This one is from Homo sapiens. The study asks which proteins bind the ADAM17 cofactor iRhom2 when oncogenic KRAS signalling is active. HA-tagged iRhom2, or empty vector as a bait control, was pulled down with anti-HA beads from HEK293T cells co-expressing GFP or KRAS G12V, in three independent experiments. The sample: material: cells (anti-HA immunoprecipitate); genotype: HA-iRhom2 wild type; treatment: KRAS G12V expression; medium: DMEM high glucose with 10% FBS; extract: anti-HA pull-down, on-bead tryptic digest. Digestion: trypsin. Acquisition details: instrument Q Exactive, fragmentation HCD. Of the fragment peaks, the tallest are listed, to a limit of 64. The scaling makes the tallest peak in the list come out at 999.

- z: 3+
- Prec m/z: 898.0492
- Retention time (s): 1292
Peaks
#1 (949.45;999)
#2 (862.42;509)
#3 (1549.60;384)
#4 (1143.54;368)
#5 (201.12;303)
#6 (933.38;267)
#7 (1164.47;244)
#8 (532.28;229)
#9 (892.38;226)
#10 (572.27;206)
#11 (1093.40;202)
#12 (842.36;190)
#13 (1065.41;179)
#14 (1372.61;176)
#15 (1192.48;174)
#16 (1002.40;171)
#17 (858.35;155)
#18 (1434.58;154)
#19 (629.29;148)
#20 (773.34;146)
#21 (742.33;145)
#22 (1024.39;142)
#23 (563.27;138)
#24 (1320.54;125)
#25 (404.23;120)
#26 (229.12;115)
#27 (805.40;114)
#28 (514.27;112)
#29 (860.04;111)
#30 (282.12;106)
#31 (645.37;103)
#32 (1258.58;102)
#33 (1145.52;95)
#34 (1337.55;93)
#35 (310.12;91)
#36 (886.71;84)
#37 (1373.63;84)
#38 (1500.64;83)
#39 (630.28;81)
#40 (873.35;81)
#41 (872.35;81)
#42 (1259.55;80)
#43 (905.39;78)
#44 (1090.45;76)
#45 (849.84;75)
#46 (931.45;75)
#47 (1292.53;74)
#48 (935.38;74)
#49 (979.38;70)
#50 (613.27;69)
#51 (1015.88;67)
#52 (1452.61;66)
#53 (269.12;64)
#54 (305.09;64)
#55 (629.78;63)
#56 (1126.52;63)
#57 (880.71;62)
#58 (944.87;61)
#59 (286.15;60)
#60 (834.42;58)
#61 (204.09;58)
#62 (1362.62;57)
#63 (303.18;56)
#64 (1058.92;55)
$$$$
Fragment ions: {"y2": 303.18, "y3": 404.23, "y4": 532.28, "y5": 645.37, "y6": 805.40, "y7": 862.42, "y8": 949.45, "y9": 1143.54, "y9^2": 572.27, "y10": 1258.58, "y10^2": 629.78, "y11": 1372.61, "y12": 1500.64, "b2": 229.12, "b4": 514.27, "b5": 629.29, "b7": 773.34, "b8": 933.38, "b9": 1093.40, "b10": 1192.48, "b11": 1320.54, "b12": 1434.58, "b13": 1549.60, "b14^2": 872.35, "b17^2": 1024.39, "y2-NH3": 286.15, "y8-H2O": 931.45, "y9-NH3": 1126.52, "y9-H2O^2": 563.27, "y12-NH3^2": 742.33, "b16-H2O^2": 935.38, "b17-NH3^2": 1015.88, "a2": 201.12, "a9": 1065.41, "a10": 1164.47, "a11": 1292.53, "parent-NH3^3": 892.38, "int. H[Carbamidomethyl]S": 282.12, "int. SGC[Carbamidomethyl]": 305.09, "int. DH[Carbamidomethyl]": 310.12, "y10^2 13C": 630.28}
First choice: DLERDSGC[Carbamidomethyl]C[Carbamidomethyl]VQNDH[Carbamidomethyl]SGC[Carbamidomethyl]IQTQR
Confidence: 0.90
Mods: carbamidomethylation on C8, carbamidomethylation on C9, carbamidomethylation on H14 and carbamidomethylation on C17 | Calculated monoisotopic mass: 2691.1184 Da | Intensity explained: 78% | Protein: Inactive rhomboid protein 2 (RHBDF2, Q6PJF5) | Residues: 492-513 | Taxon: Homo sapiens | Precursor neutral mass: 2691.126 Da | Residues whose order the peaks leave open: D1-L2, E3-R4, S6-G7, Q21-R22